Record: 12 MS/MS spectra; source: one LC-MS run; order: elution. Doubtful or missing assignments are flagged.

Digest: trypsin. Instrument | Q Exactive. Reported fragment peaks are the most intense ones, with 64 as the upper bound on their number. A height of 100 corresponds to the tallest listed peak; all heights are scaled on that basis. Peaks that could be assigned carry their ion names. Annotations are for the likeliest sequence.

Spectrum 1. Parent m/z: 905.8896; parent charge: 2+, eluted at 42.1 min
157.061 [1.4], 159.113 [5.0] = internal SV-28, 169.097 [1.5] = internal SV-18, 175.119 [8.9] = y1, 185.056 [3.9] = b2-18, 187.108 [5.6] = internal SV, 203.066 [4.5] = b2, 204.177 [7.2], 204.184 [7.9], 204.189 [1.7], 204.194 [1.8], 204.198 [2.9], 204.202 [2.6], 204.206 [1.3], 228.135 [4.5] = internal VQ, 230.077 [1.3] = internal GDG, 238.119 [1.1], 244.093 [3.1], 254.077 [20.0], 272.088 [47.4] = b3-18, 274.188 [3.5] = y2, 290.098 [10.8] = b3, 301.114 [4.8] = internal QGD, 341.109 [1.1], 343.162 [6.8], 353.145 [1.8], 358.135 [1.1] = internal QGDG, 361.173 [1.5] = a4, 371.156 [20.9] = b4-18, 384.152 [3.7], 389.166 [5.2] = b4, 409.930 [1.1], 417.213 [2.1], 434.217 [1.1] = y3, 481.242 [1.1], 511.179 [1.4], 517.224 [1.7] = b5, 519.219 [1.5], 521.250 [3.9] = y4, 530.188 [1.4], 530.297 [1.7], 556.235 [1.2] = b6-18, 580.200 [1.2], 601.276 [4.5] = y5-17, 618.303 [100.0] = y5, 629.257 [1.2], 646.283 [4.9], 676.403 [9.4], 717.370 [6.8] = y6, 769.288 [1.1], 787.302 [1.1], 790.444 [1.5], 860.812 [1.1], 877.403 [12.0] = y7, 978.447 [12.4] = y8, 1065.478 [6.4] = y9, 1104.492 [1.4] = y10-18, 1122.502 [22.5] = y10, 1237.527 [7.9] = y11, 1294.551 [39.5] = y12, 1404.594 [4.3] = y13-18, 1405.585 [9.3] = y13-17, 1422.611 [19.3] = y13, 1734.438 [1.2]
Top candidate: DSSVQGDGSTC[Carbamidomethyl]VPSC[Carbamidomethyl]VR
How sure: 99%
Matched intensity: 80% | Backbone bonds with an ion: 15 of 16 | Peptide ends: one end was not made by the enzyme | Order not shown by the fragments: D1-S2

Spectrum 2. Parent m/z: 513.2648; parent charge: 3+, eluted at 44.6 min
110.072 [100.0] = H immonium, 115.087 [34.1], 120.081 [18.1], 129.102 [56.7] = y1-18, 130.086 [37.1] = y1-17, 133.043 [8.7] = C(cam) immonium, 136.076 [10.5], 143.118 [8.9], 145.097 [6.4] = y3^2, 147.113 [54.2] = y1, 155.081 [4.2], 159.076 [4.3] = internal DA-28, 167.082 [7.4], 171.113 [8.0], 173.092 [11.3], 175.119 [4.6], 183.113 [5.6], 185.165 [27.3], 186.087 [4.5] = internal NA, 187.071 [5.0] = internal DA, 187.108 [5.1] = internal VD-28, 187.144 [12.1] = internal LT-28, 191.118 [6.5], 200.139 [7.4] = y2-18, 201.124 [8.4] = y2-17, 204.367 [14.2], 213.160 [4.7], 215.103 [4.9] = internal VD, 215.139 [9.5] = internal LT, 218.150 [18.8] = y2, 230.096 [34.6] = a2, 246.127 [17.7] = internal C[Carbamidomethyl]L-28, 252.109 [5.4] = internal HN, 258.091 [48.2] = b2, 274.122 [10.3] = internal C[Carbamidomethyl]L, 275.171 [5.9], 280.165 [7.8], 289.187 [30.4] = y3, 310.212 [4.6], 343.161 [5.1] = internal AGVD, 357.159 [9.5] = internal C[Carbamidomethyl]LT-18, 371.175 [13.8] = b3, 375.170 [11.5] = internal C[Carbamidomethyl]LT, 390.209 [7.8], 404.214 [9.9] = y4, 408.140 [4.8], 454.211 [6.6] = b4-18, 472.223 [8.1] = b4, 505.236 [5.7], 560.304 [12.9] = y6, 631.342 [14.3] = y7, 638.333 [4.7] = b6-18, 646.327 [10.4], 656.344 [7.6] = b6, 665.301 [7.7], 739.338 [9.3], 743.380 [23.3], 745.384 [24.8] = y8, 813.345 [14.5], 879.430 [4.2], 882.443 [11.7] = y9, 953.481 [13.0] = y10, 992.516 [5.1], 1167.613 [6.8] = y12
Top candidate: PC[Carbamidomethyl]LTIAHNAGVDAAK
How sure: 99%
Matched intensity: 70% | Backbone bonds with an ion: 12 of 14 | Order not shown by the fragments: P1-C2, G10-V11

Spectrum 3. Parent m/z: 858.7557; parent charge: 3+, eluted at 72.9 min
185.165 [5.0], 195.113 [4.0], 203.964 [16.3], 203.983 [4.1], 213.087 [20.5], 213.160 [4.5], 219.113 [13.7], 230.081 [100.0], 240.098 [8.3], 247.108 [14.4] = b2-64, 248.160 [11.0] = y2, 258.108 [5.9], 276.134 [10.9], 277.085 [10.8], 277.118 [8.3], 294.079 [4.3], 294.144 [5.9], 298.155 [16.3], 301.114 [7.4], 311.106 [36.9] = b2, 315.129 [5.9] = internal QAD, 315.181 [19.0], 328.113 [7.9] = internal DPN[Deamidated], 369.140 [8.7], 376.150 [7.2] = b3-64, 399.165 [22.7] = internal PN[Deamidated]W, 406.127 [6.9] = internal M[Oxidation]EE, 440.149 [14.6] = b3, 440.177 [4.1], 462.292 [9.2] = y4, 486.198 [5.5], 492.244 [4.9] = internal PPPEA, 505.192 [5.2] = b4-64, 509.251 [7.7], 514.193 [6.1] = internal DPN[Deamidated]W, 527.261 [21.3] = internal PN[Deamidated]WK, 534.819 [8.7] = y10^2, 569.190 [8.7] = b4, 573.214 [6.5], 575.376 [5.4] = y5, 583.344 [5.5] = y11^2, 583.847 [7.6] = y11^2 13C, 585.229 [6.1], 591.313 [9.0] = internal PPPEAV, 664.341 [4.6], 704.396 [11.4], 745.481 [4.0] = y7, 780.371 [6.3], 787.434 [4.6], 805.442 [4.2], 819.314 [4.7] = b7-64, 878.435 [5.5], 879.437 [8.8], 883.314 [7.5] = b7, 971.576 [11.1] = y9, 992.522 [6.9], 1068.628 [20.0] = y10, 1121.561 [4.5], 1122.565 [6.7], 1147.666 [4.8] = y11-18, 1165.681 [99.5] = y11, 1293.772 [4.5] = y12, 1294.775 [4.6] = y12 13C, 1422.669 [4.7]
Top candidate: YM[Oxidation]EEQADPN[Deamidated]WKPPPEAVITLTK
How sure: 65%
Could also be: YM[Oxidation]EEQADPNWKPPPEAVITLTK selected as M+1 (confidence 25%); YM[Oxidation]EEQ[Deamidated]ADPNWKPPPEAVITLTK (confidence 5%)

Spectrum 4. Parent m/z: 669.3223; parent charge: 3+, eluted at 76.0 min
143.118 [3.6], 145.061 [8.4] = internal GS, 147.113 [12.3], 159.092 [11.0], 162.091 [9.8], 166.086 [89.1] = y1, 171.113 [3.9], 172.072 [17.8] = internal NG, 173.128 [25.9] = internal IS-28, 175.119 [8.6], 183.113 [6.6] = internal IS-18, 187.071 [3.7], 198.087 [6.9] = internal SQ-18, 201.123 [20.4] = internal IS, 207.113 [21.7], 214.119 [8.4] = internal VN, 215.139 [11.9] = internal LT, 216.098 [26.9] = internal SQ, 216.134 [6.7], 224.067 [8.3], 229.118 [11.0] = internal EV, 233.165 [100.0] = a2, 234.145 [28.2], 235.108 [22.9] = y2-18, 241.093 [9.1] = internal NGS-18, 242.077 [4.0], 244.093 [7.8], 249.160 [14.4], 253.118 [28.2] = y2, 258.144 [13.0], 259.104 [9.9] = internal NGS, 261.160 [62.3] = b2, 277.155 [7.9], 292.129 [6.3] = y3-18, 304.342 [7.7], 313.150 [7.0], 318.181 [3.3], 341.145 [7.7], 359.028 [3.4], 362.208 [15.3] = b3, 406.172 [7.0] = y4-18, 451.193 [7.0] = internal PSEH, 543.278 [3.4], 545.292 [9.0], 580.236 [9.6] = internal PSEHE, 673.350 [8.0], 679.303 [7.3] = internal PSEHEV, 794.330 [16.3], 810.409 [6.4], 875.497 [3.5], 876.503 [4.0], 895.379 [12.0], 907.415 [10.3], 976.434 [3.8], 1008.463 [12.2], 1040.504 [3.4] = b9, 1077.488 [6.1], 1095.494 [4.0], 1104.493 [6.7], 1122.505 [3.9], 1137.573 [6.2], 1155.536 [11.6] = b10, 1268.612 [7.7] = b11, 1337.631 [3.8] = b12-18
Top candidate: FLTPSEHEVDISQVNGSF
How sure: 90%
Matched intensity: 64% | Backbone bonds with an ion: 7 of 17 | Peptide ends: one end was not made by the enzyme | Order not shown by the fragments: F1-L2, P4-V9, S12-G16

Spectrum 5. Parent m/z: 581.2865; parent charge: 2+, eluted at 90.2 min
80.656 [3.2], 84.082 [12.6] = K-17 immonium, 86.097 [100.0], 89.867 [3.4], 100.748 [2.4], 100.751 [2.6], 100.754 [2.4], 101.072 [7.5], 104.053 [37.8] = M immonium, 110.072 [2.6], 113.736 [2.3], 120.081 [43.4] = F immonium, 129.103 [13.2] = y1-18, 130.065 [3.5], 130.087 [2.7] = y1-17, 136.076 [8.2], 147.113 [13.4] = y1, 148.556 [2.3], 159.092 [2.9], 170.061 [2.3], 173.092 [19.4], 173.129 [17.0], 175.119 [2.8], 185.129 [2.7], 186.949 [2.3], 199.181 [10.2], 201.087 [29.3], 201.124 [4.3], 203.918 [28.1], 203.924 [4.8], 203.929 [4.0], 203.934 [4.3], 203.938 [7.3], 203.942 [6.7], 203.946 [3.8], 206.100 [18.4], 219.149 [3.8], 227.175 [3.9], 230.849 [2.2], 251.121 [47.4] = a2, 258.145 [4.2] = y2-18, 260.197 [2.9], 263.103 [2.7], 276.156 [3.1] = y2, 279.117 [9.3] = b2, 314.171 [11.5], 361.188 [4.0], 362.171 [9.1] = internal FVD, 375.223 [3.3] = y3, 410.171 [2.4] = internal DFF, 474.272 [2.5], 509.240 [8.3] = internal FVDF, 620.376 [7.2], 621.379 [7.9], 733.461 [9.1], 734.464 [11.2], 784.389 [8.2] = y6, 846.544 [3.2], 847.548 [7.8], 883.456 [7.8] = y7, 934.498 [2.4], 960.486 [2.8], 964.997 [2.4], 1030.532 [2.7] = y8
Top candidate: MFVDFFVEK
How sure: 85%
Matched intensity: 36% | Backbone bonds with an ion: 6 of 8 | Peptide ends: one end was not made by the enzyme | Order not shown by the fragments: D4-F6

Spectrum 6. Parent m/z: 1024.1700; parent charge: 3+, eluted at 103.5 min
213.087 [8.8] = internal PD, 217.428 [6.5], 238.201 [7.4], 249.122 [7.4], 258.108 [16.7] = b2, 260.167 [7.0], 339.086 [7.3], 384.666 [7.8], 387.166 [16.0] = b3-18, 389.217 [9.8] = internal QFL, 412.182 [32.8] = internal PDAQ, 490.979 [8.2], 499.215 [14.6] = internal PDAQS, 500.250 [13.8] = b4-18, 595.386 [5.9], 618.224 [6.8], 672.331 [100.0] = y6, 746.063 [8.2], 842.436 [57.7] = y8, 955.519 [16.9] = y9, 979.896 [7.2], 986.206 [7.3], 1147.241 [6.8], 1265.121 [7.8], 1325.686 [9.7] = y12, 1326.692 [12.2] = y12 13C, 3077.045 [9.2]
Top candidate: EQFLQWTEALPDAQSPSWLGLPNNAEK selected as M+1
How sure: 60%

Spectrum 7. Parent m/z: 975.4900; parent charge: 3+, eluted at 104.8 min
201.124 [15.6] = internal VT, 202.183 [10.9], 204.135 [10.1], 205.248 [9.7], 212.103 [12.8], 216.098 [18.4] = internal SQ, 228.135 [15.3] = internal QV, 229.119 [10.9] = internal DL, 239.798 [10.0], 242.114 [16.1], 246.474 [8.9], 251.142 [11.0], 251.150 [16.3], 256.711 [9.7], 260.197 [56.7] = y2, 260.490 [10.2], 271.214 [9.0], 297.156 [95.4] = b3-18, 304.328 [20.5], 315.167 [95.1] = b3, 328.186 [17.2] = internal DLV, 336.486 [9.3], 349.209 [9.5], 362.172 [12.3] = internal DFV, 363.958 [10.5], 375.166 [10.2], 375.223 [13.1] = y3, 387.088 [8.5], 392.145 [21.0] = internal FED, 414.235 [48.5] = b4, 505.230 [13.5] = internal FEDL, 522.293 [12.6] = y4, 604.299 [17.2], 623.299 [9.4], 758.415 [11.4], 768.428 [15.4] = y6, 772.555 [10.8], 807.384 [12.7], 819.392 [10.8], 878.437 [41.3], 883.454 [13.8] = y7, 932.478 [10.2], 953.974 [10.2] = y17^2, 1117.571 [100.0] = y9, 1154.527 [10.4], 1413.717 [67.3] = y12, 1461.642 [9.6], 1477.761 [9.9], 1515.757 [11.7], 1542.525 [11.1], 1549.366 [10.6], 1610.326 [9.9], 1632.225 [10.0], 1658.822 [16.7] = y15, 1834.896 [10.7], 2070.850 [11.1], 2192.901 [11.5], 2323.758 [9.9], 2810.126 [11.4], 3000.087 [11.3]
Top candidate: VSQVFEDLVTFGSTPAQPHDFVFDLK selected as M+1
How sure: 90%
Matched intensity: 58% | Backbone bonds with an ion: 11 of 25 | Order not shown by the fragments: V1-Q3, F5-V9, T10-F11, G12-T14, P15-Q17, P18-H19, F21-V22, L25-K26

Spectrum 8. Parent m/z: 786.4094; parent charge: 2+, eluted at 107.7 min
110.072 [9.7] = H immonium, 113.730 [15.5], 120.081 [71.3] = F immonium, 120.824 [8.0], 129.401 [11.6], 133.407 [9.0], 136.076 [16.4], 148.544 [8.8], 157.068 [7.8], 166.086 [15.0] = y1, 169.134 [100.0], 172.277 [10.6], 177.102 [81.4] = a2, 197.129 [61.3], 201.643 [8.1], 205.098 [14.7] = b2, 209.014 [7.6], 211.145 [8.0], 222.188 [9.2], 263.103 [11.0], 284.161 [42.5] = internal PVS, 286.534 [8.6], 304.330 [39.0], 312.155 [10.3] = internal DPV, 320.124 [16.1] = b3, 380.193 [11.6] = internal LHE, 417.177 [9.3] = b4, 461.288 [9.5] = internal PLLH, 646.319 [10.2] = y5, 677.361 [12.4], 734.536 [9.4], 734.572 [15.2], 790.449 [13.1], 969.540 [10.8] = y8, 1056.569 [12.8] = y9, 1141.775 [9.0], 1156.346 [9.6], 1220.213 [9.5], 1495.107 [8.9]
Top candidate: GFDPVSPLLHELTF
How sure: 95%
Matched intensity: 43% | Backbone bonds with an ion: 7 of 13 | Peptide ends: one end was not made by the enzyme | Order not shown by the fragments: G1-F2, P7-L9, H10-T13

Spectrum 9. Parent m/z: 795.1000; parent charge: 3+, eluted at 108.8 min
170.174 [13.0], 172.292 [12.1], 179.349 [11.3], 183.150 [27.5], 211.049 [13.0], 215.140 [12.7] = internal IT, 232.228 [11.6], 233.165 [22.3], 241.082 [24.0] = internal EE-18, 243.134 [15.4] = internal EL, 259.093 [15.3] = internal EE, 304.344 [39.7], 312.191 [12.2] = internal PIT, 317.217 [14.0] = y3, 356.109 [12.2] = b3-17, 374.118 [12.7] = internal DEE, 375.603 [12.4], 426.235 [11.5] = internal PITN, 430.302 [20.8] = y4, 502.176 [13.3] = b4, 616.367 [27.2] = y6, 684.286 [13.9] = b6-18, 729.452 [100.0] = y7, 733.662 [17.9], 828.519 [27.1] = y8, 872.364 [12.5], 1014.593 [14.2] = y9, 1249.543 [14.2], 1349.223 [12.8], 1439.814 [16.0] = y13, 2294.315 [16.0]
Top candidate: QDEELSLKPITNWVIADLGIK selected as M+1
How sure: 55%
Could also be: Q[Deamidated]DEELSLKPITNWVIADLGIK (confidence 25%); QDEELSLKPITN[Deamidated]WVIADLGIK (confidence 10%)
The 1 Da shift has two readings: isotope or deamidation.

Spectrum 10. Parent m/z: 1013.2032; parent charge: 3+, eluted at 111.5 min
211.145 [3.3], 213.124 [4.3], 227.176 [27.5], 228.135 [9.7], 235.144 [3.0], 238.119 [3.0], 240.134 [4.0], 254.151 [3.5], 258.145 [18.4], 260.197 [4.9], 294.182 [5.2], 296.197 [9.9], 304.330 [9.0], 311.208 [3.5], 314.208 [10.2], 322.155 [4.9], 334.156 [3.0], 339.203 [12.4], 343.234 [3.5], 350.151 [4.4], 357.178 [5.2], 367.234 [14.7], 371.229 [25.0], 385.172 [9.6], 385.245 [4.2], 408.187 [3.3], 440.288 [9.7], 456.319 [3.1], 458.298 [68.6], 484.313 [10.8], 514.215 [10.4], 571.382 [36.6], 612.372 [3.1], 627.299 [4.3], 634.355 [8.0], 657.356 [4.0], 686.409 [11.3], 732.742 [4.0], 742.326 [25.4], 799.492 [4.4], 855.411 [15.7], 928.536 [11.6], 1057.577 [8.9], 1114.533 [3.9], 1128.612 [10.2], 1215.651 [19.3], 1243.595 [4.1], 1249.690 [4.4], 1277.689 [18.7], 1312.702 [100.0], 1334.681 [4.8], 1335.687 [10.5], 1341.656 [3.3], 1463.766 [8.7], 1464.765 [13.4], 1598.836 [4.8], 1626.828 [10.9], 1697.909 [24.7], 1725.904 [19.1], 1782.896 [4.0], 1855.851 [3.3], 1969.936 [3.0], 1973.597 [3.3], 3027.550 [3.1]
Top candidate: unidentified

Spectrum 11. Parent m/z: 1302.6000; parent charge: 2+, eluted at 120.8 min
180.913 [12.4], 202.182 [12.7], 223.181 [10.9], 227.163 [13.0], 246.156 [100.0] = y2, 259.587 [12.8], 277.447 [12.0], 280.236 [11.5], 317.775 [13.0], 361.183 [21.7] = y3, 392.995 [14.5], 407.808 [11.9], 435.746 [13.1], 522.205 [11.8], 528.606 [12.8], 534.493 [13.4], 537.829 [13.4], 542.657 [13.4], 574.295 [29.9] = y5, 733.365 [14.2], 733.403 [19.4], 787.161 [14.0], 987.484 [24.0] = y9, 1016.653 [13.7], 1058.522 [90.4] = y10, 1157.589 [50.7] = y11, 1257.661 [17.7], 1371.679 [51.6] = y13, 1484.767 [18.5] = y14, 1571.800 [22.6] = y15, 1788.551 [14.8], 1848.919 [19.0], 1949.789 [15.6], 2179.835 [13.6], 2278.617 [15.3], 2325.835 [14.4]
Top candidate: TYNDDFFESLDVVANALDNVDAR selected as M+1
How sure: 90%
Matched intensity: 52% | Backbone bonds with an ion: 9 of 22 | Order not shown by the fragments: T1-E8, D11-V12, N15-D18, N19-V20, A22-R23

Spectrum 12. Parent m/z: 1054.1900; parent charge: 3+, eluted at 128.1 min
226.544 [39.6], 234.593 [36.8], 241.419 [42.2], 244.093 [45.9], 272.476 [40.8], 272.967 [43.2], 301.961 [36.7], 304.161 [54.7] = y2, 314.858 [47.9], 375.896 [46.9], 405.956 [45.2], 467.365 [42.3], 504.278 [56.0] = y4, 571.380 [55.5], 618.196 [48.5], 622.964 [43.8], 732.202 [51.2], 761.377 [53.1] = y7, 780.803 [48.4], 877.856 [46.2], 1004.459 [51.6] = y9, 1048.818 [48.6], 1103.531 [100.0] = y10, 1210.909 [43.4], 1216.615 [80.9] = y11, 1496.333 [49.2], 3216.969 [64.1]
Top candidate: SSQGLVVLQEWWGMNEVIVNEAADISER selected as M+1
How sure: 60%